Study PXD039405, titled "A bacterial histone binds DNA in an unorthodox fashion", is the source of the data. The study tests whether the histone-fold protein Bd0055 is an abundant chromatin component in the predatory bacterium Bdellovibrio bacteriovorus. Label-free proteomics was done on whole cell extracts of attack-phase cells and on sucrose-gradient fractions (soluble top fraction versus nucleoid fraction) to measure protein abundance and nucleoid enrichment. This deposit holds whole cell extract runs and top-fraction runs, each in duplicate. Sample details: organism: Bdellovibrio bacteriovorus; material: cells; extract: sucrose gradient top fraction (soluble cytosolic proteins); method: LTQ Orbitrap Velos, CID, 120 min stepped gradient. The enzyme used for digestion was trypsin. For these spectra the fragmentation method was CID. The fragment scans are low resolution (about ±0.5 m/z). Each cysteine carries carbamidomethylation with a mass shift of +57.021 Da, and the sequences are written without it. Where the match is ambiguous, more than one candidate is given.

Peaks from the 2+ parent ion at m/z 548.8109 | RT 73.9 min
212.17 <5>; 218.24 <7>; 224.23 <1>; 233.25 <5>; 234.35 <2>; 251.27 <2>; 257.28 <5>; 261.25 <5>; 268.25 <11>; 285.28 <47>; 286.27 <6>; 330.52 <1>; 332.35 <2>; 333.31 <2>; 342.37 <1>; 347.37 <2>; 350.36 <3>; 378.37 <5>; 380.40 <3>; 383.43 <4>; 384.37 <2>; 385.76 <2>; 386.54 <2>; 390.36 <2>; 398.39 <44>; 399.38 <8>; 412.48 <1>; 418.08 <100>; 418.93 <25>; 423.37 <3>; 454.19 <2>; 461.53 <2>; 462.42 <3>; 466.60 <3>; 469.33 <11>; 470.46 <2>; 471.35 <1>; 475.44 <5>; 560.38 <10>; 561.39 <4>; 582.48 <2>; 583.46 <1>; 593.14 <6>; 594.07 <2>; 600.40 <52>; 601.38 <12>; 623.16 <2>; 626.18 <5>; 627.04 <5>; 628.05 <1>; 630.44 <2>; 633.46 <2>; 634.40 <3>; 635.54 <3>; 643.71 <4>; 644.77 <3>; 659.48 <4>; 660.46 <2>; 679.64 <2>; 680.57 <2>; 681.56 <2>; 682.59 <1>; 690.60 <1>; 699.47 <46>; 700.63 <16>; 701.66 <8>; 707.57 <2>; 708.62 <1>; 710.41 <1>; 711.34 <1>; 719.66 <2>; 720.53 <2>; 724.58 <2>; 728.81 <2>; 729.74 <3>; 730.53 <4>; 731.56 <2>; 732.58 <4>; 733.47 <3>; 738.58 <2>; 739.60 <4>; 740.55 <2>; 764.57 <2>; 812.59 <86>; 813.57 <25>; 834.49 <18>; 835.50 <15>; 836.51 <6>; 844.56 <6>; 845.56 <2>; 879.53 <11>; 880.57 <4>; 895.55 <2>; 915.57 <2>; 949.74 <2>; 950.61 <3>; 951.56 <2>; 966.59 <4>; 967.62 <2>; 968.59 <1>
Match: FHLVPAVDAK
Match probability: 99%
Other contenders: none
PTMs: none; Molecular formula: C52H81N13O13; Explained intensity: 50%
Peak labels:
- y2, 218.24
- a2, 257.28
- b2, 285.28
- b3, 398.39
- b3 isotope, 399.38
- a4, 469.33
- y6-H2O, 582.48
- y6, 600.40
- y6 isotope, 601.38
- y7-H2O, 681.56
- y7-H2O isotope, 682.59
- y7, 699.47
- y7 isotope, 700.63
- y8, 812.59
- y8 isotope, 813.57
- b8, 879.53
- b8 isotope, 880.57
- b9, 950.61
- b9 isotope, 951.56